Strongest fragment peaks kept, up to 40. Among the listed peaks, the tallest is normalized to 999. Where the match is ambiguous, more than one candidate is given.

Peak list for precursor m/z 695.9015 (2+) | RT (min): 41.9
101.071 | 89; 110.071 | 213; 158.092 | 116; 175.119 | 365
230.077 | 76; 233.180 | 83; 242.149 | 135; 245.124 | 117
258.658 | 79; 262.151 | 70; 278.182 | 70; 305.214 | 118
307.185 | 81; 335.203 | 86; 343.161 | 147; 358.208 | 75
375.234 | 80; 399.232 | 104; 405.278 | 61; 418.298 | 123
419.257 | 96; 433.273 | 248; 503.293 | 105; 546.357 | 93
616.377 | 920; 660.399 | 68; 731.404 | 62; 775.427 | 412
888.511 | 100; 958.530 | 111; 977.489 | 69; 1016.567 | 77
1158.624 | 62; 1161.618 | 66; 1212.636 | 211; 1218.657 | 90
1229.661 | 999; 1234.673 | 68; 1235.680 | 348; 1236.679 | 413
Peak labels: 175.119 is y1, 262.151 is y2, 375.234 is y3, 503.293 is y4, 616.377 is y5, 731.404 is y6, 958.530 is y8, 433.273 is b1, 546.357 is b2, 660.399 is b3, 775.427 is b4, 888.511 is b5, 1016.567 is b6, 158.092 is y1-NH3, 245.124 is y2-NH3, 358.208 is y3-NH3, 405.278 is a1, 230.077 is int. ND, 242.149 is int. IQ, 343.161 is int. IND, 101.071 is imm Q, 305.214 is cleaved tag
Best candidate: [TMTpro]-QINDIQLSR (99%)
Precursor error: -1.2 ppm; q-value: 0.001; Protein: Eukaryotic translation initiation factor 3 subunit I (EIF3I, Q13347); Location: 190-198; Organism: Homo sapiens; Measured neutral mass: 1389.788 Da; Residues whose order the peaks leave open: none

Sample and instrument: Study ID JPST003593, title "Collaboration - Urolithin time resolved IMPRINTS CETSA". The material is from Homo sapiens. Proteins were proteolysed with trypsin. MS2 spectra: HCD, acquired on Q Exactive.